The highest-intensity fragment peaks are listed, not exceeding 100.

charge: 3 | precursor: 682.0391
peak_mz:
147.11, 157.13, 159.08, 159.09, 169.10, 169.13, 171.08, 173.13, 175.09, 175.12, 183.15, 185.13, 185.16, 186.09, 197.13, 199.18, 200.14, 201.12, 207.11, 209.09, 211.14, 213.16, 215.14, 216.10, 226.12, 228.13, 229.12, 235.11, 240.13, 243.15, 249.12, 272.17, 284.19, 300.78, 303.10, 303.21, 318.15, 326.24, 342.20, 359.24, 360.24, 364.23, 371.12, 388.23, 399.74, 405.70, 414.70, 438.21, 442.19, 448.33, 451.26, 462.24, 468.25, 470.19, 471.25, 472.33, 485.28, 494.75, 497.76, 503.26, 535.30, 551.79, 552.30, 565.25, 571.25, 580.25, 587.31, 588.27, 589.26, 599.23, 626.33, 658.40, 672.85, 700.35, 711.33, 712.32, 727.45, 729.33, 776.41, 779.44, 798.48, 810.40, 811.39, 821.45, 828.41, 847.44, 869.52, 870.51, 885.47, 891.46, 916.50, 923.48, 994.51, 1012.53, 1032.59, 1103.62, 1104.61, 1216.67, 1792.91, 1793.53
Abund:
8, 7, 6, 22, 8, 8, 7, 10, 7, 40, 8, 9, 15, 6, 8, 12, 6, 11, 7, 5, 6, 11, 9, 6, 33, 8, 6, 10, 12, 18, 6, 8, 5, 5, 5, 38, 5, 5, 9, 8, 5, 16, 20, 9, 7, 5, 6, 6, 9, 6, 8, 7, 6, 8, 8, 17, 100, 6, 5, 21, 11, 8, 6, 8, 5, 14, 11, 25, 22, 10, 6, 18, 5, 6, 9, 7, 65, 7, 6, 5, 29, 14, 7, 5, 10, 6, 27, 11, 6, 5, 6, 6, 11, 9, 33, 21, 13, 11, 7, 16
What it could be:
* QSGDVELVLAYAAPVLDKR - 99%
PTMs: none
Chemical formula: C91H150N24O29
Error: -2.2 ppm
Bond coverage: 11 of 18
Protein: Probable inactive tRNA-specific adenosine deaminase-like protein 3 (ADAT3, Q96EY9)
Taxon: Homo sapiens
Peak annotations:
175.12,y(1)
216.10,b(2)
240.13,int(AAP)
284.19,int(VLA)
303.21,y(2)
326.24,int(LVL)
342.20,int(VEL)
364.23,y(6)²⁺
371.12,b(4)-NH3
399.74,y(7)²⁺
470.19,b(5)-NH3
552.30,y(10)²⁺
599.23,b(6)-NH3
658.40,y(12)²⁺
711.33,b(7)-H2O
712.32,b(7)-NH3
727.45,y(6)
729.33,b(7)
779.44,y(14)²⁺
798.48,y(7)
810.40,b(8)-H2O
811.39,b(8)-NH3
828.41,b(8)
869.52,y(8)
923.48,b(9)-H2O
994.51,b(10)-H2O
1012.53,b(10)
1032.59,y(9)
1103.62,y(10)

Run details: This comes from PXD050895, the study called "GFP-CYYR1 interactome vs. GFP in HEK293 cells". The sample is from Homo sapiens. The study asks which proteins interact with the previously uncharacterised protein CYYR1. HEK293 cells were transfected with GFP-CYYR1 or GFP alone, and lysates were purified on GFP-Trap resin and compared by label-free quantitative proteomics, with five biological replicates per condition. GFP-Trap pull-down from transfected HEK293 lysates, on-bead trypsin/LysC digestion, C18 StageTip desalting; nanoLC (50 cm C18, 91 min gradient) on Q Exactive HF-X, data-dependent top-20 HCD, label-free quantification. The protease here was trypsin. Fragmentation: HCD; instrument: Q Exactive HF-X.